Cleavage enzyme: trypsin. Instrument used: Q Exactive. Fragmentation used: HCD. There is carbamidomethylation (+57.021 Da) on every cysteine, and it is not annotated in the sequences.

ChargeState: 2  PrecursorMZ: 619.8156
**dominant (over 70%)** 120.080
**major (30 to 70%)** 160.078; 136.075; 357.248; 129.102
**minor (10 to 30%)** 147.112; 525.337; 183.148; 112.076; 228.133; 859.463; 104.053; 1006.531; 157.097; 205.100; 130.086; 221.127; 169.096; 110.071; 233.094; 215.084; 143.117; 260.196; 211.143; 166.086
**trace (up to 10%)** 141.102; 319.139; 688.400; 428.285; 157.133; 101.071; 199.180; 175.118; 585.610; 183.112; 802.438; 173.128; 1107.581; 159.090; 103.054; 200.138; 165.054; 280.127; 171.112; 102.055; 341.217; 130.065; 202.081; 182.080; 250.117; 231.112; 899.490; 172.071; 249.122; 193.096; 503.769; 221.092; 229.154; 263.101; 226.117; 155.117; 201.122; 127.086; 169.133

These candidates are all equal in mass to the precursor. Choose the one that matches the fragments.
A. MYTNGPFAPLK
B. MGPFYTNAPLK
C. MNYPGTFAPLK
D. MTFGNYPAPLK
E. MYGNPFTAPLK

Pick D, MTFGNYPAPLK. b and y ions matched in the spectrum: 5 for A, 5 for B, 5 for C, 12 for D and 5 for E.

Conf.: almost certain, 99%
Peaks accounted for:
m/z 104.053: imm. M
m/z 120.080: imm. F
m/z 129.102: y1-H2O
m/z 130.086: y1-NH3
m/z 136.075: imm. Y
m/z 141.102: int PA-CO
m/z 147.112: y1
m/z 169.096: int PA
m/z 172.071: int GN
m/z 183.148: int PL-CO
m/z 205.100: a2
m/z 211.143: int PL
m/z 215.084: b2-H2O
m/z 221.127: int TF-CO
m/z 231.112: int TF-H2O
m/z 233.094: b2
m/z 249.122: int TF
m/z 260.196: y2
m/z 319.139: int FGN
m/z 357.248: y3
m/z 428.285: y4
m/z 503.769: y9^2
m/z 525.337: y5
m/z 688.400: y6
m/z 802.438: y7
m/z 859.463: y8
m/z 1006.531: y9
m/z 1107.581: y10